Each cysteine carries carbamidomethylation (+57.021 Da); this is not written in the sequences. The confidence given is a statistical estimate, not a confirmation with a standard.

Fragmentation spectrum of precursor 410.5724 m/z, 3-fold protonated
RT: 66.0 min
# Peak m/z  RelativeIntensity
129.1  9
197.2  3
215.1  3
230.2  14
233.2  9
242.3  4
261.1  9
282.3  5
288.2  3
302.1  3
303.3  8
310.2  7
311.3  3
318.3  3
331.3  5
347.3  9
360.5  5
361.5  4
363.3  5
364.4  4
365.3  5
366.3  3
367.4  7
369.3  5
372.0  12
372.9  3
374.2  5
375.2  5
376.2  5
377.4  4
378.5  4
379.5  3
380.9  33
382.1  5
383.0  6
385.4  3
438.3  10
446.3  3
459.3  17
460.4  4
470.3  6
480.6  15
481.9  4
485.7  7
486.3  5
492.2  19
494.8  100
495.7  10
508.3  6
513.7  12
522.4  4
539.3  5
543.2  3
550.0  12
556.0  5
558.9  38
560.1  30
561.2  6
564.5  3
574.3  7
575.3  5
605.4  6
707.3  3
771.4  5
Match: LKLDWDGVRK
How sure: secure, 99%
Modifications: none
Precursor mass error: +2.1 ppm
Matched intensity: 46%
Protein: Lysophosphatidylcholine acyltransferase 2 (LPCAT2, Q7L5N7)
Protein positions: 353-362
Residues the ladder does not order: G7-V8, R9-K10
What each peak is:
m/z 494.8: y8++
m/z 558.9: y9++
m/z 380.9: y6++
m/z 459.3: y4
m/z 230.2: y4++
m/z 550.0: y9-H2O++
m/z 438.3: y7++
m/z 129.1: y1-H2O
m/z 303.3: y2
m/z 574.3: y5
m/z 470.3: b4
m/z 771.4: b6
m/z 242.3: b2
m/z 460.4: y4 13C

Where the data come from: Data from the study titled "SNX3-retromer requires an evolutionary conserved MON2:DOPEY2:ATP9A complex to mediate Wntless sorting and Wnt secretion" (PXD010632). The origin of the sample is Homo sapiens. Sample conditions: strain: RPE-1; material: cell lysate; extract: GFP nanotrap immunoprecipitation; silac channels: GFP (light), GFP-SNX3 (medium), GFP-SNX12 (heavy). enzyme=trypsin. For these measurements the instrument was LTQ Orbitrap Velos and fragmentation was done by CID. The fragment scans are low resolution (about ±0.5 m/z).